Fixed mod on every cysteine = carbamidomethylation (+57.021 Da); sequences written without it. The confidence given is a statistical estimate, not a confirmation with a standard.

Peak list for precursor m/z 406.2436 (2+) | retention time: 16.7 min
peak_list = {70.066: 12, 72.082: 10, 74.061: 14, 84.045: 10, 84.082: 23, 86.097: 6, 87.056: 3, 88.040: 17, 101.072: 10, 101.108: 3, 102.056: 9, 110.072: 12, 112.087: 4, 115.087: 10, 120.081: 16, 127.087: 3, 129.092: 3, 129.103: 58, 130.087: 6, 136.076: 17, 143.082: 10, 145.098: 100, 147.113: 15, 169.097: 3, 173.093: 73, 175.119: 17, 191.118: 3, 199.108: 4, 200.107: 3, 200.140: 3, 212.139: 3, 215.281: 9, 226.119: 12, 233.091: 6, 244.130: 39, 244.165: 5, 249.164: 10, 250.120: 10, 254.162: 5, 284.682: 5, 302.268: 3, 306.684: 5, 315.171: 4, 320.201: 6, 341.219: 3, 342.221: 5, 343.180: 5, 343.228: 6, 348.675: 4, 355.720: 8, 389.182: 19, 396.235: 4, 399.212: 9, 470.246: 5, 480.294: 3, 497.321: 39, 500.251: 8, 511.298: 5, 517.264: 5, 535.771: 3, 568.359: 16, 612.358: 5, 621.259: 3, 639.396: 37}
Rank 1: TAAAPRPK
Estimated probability: 99%
Modifications: none
Chemical formula: C35H62N12O10
Cleavages seen: 6 of 7
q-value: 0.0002
Protein match: ZNF598/HEL2 PAH domain-containing protein (Esi_0638_0005, D7G5E7)
Protein positions: 442-449
Residues the ladder does not order: P5-R6
Annotation:
145.098	a2
173.093	b2
129.103	y1-18
244.130	b3
497.321	y4
639.396	y6
84.082	K-17 immonium
568.359	y5
147.113	y1
74.061	a1
226.119	b3-18
70.066	P immonium
143.082	int AA
249.164	y4^2
115.087	int AA-28
355.720	y7^2
130.087	y1-17
320.201	y6^2
284.682	y5^2
244.165	y2
254.162	int PR
315.171	b4
396.235	int AAPR
112.087	R-17 immonium
169.097	int AP
101.108	K immonium
480.294	y4-17

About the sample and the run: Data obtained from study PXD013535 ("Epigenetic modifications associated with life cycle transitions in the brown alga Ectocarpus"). The sample was obtained from Ectocarpus siliculosus. The sample: strain: Ec32; material: histones from isolated nuclei; extract: acid-extracted histones, SDS-PAGE gel band, protease digest. The peptides result from digestion with trypsin. Recorded with HCD fragmentation (instrument: Q Exactive HF-X).